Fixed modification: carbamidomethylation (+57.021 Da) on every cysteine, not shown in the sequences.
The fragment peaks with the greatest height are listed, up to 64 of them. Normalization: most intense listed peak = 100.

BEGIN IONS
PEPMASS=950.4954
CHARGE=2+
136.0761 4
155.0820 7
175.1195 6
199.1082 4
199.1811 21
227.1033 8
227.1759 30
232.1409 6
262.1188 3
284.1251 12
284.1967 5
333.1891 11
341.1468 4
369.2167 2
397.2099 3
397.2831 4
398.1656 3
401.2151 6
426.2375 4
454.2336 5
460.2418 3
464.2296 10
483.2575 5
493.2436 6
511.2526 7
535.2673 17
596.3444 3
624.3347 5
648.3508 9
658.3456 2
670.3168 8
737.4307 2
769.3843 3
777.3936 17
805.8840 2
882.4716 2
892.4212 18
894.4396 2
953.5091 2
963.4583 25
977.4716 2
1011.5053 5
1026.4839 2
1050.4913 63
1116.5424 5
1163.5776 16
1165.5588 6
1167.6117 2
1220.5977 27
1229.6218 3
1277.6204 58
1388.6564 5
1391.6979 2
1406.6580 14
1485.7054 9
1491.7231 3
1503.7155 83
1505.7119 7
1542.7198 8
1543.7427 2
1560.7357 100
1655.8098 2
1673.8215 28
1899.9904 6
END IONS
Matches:
1) LLIGPEGGLSADEIAMTGR [99%]
Molecular formula: C81H138N22O28S
Theoretical neutral mass: 1898.9772 Da
Matched intensity: 85%
Source protein: Ribosomal RNA small subunit methyltransferase E (rsmE, A0A7H8UKR2)
Protein's organism: Enterobacter cloacae
Precursor neutral mass: 1898.976 Da
Stretches of unproven order: none
Fragment annotation:
mz,ion
175.1195,y_1
232.1409,y_2
333.1891,y_3
464.2296,y_4
535.2673,y_5
648.3508,y_6
777.3936,y_7
892.4212,y_8
963.4583,y_9
1050.4913,y_10
1163.5776,y_11
1220.5977,y_12
1277.6204,y_13
1406.6580,y_14
1503.7155,y_15
1560.7357,y_16
1673.8215,y_17
227.1759,b_2
397.2831,b_4
1388.6564,y_14-H2O
1485.7054,y_15-H2O
1542.7198,y_16-H2O
1655.8098,y_17-H2O
199.1811,a_2
1899.9904,p
155.0820,internal GP
199.1082,internal PE-CO
227.1033,internal PE
284.1251,internal GPE
284.1967,internal LIG
341.1468,internal GPEG
397.2099,internal IGPE
454.2336,internal PEGGL
1543.7427,y_16-H2O 13C

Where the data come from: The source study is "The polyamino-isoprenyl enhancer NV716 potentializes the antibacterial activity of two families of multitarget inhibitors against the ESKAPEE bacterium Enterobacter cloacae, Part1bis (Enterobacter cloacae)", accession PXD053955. The sample under study is from Enterobacter cloacae. Conditions of this sample: strain: ATCC 23355; material: cell lysate; extract: streptavidin enrichment of click-labelled proteins. Protease for the digest: trypsin. Instrument | Q Exactive Plus. Fragments with a clear isotope pattern were recalculated as singly charged ions.